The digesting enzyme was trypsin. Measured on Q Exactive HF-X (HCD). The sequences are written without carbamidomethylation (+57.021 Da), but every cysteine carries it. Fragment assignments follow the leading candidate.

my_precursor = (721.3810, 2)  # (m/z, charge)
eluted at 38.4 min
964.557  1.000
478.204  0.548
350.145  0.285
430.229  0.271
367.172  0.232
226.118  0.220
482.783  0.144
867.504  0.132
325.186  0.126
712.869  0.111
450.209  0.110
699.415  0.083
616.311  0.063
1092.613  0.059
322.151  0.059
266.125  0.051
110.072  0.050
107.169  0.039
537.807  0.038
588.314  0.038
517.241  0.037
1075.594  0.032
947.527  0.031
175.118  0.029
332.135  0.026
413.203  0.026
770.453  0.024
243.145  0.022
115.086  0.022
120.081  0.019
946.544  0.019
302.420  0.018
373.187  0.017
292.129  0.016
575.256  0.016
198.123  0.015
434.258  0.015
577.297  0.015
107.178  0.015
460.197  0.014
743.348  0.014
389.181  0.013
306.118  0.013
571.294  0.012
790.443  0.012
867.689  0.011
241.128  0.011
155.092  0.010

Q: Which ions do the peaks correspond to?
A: 175.118 is y1 +R, 699.415 is y6, 770.453 is y7 +A, 867.504 is y8 +P, 434.258 is y8++, 964.557 is y9 +P, 482.783 is y9++, 1092.613 is y10 +Q, 350.145 is b3 +[Gln->pyro-Glu]-QTH, 478.204 is b4 +Q, 575.256 is b5 +P, 743.348 is b7 +PA, 946.544 is y9-H2O, 947.527 is y9-NH3, 1075.594 is y10-NH3, 537.807 is y10-H2O++, 332.135 is b3-H2O, 460.197 is b4-H2O, 322.151 is a3, 450.209 is a4, 712.869 is prec-NH3++, 198.123 is internal QP-CO, 226.118 is internal QP, 266.125 is internal HQ, 367.172 is internal THQ, 110.072 is Imm-H

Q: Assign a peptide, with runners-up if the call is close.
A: [Gln->pyro-Glu]-QTHQPPAPNSLIR 99%

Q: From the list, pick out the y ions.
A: y1, y6, y7, y8, y9 and y10.

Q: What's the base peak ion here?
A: m/z 964.557 = y9; the last 9 residues (PPAPNSLIR), charge 1+.

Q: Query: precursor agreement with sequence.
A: Compared with the calculated m/z (721.3810), the error amounts to +0.1 ppm.

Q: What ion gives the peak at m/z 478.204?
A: Identity of m/z 478.204: b4 - the first 4 residues (QTHQ), charge 1+.